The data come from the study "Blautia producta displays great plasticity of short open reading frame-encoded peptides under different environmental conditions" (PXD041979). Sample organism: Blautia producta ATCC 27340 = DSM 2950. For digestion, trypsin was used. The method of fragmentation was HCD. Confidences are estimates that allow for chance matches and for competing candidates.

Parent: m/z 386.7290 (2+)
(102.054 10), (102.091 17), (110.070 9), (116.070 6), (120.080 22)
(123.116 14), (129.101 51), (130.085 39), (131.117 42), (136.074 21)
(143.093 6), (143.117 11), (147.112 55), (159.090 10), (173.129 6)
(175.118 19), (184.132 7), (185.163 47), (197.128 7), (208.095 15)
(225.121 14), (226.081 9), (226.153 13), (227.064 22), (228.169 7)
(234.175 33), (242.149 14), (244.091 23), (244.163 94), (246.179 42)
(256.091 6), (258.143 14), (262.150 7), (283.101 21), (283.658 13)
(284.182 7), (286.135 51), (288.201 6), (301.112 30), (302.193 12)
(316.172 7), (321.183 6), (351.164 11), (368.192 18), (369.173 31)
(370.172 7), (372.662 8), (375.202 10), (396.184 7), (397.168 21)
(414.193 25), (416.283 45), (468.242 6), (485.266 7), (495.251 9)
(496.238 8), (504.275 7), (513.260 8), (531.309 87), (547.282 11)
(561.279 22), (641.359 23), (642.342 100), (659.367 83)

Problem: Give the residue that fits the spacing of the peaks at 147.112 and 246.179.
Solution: The residue mass of valine (V) is 99.068, which matches the gap of 99.067.

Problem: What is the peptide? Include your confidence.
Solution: IQDGLVK - 90%

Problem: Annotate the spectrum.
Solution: {"642.342": "y6-17", "531.309": "y5", "659.367": "y6", "147.112": "y1", "286.135": "int(DGL)", "129.101": "y1-18", "416.283": "y4", "246.179": "y2", "130.085": "y1-17", "301.112": "int(QDG)", "414.193": "b4", "641.359": "y6-18", "397.168": "b4-17", "225.121": "b2-17", "242.149": "b2", "396.184": "b4-18", "228.169": "y2-18", "321.183": "y6-18^2"}

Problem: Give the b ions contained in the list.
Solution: b2 and b4.

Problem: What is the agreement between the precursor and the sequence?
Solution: The calculated m/z comes out at 386.7318, for an error of -7.2 ppm.

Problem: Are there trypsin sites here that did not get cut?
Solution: No missed cleavages.

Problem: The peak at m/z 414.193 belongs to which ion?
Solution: mz=414.193; ion=b4; description=the first 4 residues (IQDG), charge 1+